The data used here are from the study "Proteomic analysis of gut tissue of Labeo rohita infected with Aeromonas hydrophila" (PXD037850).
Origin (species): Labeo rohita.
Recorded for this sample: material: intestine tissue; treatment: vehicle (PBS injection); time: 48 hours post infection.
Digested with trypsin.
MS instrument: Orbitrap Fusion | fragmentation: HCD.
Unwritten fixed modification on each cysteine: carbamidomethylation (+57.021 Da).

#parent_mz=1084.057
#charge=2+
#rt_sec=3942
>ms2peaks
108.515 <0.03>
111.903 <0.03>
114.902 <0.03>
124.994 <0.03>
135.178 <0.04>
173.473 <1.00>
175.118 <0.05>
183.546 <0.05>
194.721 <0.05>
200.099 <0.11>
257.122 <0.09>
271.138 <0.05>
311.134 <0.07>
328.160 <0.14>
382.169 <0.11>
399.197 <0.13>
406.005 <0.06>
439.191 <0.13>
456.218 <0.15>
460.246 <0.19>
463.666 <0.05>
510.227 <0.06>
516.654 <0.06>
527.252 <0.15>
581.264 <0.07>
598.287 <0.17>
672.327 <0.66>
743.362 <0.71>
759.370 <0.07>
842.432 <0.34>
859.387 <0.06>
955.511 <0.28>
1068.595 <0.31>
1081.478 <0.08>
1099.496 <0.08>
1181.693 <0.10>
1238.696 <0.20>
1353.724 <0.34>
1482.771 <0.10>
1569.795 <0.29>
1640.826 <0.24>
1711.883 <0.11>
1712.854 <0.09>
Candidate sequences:
#1 AGAQQAASEN[Deamidated]GIIIVAPDTSPR | 99%
Mods: deamidation on N10
Molecular formula: C91H151N27O34
Theoretical neutral mass: 2166.0917 Da
Bonds covered: 16 of 21
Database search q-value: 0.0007
Neutral mass: 2166.099 Da
Order not fixed by the main ion series: A1-A3, P17-D18, T19-P21
Peaks accounted for: y7 at 743.362, y6 at 672.327, y8 at 842.432, y13 at 1353.724, y10 at 1068.595, y15 at 1569.795, y9 at 955.511, y16 at 1640.826, y12 at 1238.696, y4 at 460.246, b7 at 598.287, b6 at 527.252, b5 at 456.218, b4 at 328.160, b5-NH3 at 439.191, internal AQQA at 399.197, b3 at 200.099, y17 at 1711.883, y14 at 1482.771, y11 at 1181.693, internal QQ at 257.122, b12-H2O at 1081.478, b12 at 1099.496, b7-NH3 at 581.264, b4-NH3 at 311.134, b6-NH3 at 510.227, internal QAA at 271.138, y1 at 175.118